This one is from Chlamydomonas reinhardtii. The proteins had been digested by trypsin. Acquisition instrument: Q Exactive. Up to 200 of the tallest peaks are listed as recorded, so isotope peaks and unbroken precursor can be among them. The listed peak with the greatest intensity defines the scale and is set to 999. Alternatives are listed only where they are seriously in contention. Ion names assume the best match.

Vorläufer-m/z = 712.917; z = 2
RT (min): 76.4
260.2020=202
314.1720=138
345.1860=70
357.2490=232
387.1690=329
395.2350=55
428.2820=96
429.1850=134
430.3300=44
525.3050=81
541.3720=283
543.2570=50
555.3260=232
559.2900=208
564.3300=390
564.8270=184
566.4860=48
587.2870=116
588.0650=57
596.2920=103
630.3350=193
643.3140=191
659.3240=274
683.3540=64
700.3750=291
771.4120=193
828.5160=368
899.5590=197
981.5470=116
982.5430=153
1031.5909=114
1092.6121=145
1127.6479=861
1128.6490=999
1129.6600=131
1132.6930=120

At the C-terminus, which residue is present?
K, that is, lysine.

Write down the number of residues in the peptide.
14 residues in total.

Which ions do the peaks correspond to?
y2 260.2020, y3 357.2490, int. PMAS 387.1690, b4 395.2350, y4 428.2820, y5 541.3720, y11-H2O²⁺ 555.3260, y11²⁺ 564.3300, y11²⁺+i 564.8270, int. PMASSL 587.2870, y8 828.5160, y9 899.5590, y11 1127.6479, y11+i 1128.6490, y11+2i 1129.6600

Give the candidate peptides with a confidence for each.
[Acetyl]-AALPMASSLIAPLK
Match confidence: secure, 99%

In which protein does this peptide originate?
NADH:flavin oxidoreductase/NADH oxidase N-terminal domain-containing protein (CHLRE_17g727300v5, A8J6R7), residues 2 to 15.